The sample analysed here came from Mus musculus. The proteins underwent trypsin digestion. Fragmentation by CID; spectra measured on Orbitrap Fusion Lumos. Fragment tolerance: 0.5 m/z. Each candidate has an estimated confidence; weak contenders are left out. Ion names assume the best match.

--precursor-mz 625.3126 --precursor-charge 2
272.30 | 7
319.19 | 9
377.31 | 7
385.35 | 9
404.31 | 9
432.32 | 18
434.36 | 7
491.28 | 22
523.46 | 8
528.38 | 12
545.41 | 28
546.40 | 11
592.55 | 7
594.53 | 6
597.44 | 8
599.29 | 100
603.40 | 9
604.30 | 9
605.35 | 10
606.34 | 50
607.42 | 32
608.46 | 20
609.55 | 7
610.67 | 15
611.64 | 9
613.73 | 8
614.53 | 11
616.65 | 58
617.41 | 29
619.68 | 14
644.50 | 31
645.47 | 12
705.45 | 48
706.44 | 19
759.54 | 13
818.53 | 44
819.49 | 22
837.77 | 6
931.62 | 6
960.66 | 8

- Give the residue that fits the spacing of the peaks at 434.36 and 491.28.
  The peaks are 56.92 apart, matching glycine (G) with residue mass 57.02.

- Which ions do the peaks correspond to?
  377.31 → y3+ +SDR
434.36 → y4+ +G
491.28 → y5+ +G
606.34 → y6+ +D
705.45 → y7+ +V
818.53 → y8+ +L
931.62 → y9+ +I
523.46 → y10++ +N
319.19 → b3+ +GFN
432.32 → b4+ +I
545.41 → b5+ +L
644.50 → b6+ +V
759.54 → b7+ +D
960.66 → b10+ +GGS
272.30 → y2-H2O+
528.38 → b5-NH3+
404.31 → a4+
616.65 → p-H2O++
546.40 → b5+ M+1
645.47 → b6+ M+1
706.44 → y7+ M+1
819.49 → y8+ M+1

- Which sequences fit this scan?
  GFNILVDGGSDR, probability 99%

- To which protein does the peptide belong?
  Microtubule-associated protein 1A (Map1a, Q9QYR6), residues 57 to 68.

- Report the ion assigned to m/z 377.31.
  The peak at m/z 377.31 belongs to y3+, i.e. the last 3 residues (SDR), charge 1+.

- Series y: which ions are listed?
  y3, y4, y5, y6, y7, y8, y9 and y10.

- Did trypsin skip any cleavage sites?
  None present.